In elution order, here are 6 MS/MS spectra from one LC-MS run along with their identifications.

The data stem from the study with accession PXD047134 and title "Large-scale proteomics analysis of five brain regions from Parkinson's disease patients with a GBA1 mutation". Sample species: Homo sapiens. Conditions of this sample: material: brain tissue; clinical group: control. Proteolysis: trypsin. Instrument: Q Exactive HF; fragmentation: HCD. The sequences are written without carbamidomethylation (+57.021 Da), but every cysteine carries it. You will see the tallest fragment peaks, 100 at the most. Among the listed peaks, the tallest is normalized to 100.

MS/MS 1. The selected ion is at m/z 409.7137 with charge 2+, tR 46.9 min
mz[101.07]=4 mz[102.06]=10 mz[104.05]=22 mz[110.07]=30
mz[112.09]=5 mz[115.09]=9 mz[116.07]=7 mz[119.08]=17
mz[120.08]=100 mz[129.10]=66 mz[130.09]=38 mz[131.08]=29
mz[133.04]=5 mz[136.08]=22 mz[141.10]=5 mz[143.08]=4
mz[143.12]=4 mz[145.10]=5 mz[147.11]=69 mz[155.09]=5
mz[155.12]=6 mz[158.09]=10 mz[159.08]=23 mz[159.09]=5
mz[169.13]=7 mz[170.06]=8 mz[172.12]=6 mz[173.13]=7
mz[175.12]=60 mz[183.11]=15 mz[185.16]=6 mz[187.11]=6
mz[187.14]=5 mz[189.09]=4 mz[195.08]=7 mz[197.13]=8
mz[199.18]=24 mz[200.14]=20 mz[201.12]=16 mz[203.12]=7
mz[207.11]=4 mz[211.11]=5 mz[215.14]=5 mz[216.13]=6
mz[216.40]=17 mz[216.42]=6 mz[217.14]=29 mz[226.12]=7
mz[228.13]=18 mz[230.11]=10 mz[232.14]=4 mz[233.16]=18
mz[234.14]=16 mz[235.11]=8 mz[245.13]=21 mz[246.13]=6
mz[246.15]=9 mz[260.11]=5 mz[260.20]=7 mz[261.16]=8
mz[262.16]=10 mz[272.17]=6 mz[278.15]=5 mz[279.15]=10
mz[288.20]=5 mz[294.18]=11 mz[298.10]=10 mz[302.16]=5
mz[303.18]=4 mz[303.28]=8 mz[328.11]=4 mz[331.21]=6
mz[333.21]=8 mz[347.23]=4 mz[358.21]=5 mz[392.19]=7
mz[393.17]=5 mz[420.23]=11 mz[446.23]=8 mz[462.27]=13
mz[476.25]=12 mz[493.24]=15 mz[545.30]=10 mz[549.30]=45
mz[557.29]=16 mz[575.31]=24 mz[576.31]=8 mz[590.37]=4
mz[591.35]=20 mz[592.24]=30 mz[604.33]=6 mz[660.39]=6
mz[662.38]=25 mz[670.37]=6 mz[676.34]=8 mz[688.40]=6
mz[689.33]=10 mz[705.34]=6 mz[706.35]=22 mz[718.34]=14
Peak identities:
104.05 imm. M
112.09 imm. R-NH3
115.09 a(2)
143.08 b(2)
158.09 y(1)-NH3
175.12 y(1)
232.14 y(2)
246.13 a(3)
331.21 y(3)
446.23 y(4)
545.30 y(5)
676.34 y(6)
Best match: AAMVDVGR
Posterior probability: 90%

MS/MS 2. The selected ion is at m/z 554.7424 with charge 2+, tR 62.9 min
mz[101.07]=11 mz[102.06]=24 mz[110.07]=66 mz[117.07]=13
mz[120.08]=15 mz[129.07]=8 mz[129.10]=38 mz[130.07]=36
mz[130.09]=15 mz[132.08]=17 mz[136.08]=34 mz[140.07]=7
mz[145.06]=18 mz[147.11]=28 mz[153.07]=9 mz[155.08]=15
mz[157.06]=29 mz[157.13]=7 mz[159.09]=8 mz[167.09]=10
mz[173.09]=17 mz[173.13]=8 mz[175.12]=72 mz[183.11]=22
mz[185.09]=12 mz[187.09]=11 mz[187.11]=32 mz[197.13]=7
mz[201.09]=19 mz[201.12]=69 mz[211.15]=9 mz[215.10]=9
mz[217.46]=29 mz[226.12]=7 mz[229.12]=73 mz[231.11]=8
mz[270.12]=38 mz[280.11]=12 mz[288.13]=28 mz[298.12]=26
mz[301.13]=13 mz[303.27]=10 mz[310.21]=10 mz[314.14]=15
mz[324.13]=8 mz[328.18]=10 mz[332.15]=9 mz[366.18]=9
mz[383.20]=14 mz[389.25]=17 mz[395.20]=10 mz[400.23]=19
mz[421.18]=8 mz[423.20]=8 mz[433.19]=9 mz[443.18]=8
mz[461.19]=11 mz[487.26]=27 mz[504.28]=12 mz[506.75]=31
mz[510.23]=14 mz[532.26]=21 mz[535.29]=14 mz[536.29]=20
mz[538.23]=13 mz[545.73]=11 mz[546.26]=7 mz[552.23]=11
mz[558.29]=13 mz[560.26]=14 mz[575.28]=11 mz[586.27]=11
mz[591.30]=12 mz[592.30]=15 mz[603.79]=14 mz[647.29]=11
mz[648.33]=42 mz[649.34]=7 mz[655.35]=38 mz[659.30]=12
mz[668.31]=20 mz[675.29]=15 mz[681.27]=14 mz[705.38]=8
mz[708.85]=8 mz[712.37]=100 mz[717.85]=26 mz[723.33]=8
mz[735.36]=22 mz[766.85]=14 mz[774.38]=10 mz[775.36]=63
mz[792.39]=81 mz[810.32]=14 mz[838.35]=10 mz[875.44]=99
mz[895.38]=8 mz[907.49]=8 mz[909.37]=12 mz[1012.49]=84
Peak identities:
101.07 a(1)
102.06 imm. E
175.12 y(1)
421.18 y(3)
545.73 precursor-H2O^2+
552.23 y(4)
681.27 y(5)
810.32 y(6)
909.37 y(7)
Best match: QAVEEMMDR
Posterior probability: 90%
Likely also present: IDVEGHHYGPASPQR, 3+, precursor 554.94. Ions: b(2) 229.12, y(3) 400.23, y(4) 487.26, y(6) 655.35, y(7) 712.37, y(8) 875.44, y(9) 1012.49

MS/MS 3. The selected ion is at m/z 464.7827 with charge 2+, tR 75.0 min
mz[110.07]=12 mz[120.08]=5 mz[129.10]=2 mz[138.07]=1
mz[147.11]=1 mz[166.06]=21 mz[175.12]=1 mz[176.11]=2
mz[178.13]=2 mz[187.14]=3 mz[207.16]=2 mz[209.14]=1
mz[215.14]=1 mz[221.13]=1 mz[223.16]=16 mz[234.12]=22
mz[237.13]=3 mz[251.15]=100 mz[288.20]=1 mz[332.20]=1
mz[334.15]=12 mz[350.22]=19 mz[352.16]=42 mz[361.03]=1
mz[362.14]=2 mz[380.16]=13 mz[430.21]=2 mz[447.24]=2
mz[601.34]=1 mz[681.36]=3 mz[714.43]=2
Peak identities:
175.12 y(1)
187.14 a(2)
215.14 b(2)
288.20 y(2)
601.34 y(6)
714.43 y(7)
Best match: TILANGALR
Posterior probability: 90%

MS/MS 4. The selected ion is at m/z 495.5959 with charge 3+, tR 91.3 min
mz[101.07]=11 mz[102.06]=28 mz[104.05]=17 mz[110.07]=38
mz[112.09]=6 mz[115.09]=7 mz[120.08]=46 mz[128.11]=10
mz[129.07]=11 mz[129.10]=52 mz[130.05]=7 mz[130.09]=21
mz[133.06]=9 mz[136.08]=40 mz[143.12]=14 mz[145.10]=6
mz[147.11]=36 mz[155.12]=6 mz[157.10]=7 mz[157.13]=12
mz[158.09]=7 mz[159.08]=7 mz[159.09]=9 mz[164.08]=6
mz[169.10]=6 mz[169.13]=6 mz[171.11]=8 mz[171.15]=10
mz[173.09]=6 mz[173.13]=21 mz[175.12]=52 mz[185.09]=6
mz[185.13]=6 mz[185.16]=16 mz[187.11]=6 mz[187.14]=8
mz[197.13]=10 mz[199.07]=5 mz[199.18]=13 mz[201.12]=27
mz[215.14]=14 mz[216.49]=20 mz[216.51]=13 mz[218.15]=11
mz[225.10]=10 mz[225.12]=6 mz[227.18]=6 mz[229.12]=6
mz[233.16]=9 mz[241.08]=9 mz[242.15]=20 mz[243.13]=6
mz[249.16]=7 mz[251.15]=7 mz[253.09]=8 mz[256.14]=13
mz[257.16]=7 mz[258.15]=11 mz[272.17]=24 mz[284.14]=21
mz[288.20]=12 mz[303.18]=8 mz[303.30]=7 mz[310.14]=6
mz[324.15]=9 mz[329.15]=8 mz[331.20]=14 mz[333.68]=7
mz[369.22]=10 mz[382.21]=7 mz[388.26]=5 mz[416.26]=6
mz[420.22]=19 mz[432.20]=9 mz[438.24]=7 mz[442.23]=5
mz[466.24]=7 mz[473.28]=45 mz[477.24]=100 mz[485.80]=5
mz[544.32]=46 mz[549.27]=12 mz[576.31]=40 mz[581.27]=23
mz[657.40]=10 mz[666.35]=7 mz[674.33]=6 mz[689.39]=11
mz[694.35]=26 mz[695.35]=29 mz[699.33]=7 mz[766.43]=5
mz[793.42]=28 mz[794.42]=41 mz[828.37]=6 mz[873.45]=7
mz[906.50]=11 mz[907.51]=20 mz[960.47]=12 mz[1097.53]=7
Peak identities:
101.07 imm. Q
102.06 imm. E
112.09 imm. R-NH3
158.09 y(1)-NH3
175.12 y(1)
225.12 b(2)-NH3
242.15 b(2)
303.18 y(2)
416.26 y(3)
442.23 b(4)
473.28 y(4)
544.32 y(5)
549.27 y(10)-NH3^2+
657.40 y(6)
699.33 b(6)
828.37 b(7)
Best match: LQEAQEELAGLQR
Posterior probability: 99%
Likely also present: SQIHDIVLVGGSTR, 3+, precursor 494.61. Ions: y(4) 420.22, b(4) 466.24, y(5) 477.24, y(6) 576.31, b(5) 581.27, y(7) 689.39, b(6) 694.35, b(7) 793.42, b(8) 906.50

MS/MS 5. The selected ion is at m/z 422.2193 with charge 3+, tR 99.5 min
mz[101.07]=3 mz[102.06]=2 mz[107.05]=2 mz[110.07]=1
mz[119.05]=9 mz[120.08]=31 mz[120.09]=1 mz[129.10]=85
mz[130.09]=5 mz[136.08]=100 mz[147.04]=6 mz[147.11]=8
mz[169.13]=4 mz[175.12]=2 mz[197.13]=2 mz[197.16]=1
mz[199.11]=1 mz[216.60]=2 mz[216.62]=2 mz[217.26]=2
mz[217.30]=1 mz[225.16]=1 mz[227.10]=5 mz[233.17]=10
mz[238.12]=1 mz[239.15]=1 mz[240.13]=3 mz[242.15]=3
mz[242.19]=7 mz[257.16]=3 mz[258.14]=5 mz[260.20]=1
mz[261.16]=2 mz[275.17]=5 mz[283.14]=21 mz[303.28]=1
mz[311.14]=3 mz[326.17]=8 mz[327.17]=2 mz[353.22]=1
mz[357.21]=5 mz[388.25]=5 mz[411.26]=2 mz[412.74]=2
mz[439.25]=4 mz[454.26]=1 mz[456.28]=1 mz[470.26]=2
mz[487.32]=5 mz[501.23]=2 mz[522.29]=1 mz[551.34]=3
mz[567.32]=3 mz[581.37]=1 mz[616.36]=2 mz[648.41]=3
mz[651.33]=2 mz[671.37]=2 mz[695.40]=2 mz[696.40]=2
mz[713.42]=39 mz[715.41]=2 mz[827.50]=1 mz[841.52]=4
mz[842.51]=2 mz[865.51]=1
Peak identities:
101.07 imm. Q
102.06 imm. E
120.08 imm. F
129.10 y(1)-H2O
130.09 y(1)-NH3
147.11 y(1)
227.10 b(2)-NH3
242.19 y(2)-H2O
260.20 y(2)
326.17 y(5)^2+
501.23 b(4)
522.29 y(4)
651.33 y(5)
Best match: DKQELEDFIK
Posterior probability: 90%
Likely also present: YFLKPEVLQK, 3+, precursor 422.25. Ions: y(2) 275.17, b(2) 311.14, y(3) 388.25, y(4) 487.32, y(6) 713.42, y(7) 841.52

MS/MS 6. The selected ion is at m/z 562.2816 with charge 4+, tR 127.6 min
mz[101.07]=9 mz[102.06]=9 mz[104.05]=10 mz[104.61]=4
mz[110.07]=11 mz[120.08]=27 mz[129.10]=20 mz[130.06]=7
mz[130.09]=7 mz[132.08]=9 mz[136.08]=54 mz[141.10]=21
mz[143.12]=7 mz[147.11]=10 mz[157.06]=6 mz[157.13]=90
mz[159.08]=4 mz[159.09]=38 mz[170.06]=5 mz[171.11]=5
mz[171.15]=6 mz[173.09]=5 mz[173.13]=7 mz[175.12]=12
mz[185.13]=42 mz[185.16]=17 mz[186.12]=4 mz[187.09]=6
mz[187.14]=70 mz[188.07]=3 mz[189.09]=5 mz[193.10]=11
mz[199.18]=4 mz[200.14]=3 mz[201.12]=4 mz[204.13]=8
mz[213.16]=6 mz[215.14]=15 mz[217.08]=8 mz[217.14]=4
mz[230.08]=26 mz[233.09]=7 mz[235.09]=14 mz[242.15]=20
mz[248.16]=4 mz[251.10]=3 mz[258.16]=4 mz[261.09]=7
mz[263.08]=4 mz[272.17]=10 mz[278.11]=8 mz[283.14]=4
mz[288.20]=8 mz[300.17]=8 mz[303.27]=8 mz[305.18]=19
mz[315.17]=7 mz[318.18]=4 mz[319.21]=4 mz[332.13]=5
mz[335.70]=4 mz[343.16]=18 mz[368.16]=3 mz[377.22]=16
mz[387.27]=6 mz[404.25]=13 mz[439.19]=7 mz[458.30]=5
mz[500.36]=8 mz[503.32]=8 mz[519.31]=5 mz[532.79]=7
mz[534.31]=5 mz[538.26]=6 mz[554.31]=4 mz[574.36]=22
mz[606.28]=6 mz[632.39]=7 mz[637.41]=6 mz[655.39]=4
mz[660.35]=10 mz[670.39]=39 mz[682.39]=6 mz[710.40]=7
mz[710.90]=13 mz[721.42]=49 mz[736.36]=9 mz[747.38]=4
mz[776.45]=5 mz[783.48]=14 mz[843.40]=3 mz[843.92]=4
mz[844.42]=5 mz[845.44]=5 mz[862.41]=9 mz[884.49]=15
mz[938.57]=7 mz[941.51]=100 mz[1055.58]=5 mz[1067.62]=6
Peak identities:
102.06 imm. E
104.05 imm. M
110.07 imm. H
129.10 y(1)-H2O
130.09 y(1)-NH3
136.08 imm. Y
147.11 y(1)
159.09 imm. W
248.16 y(2)
272.17 a(2)
300.17 b(2)
315.17 internal GKE
332.13 internal MEA
458.30 y(4)
682.39 y(6)
843.92 y(15)^2+
844.42 y(15)^2+ 13C
845.44 y(7)
941.51 y(8)-NH3
1055.58 y(9)
Best match: LWMEAMDGKEPIYHSPITK
Posterior probability: 90%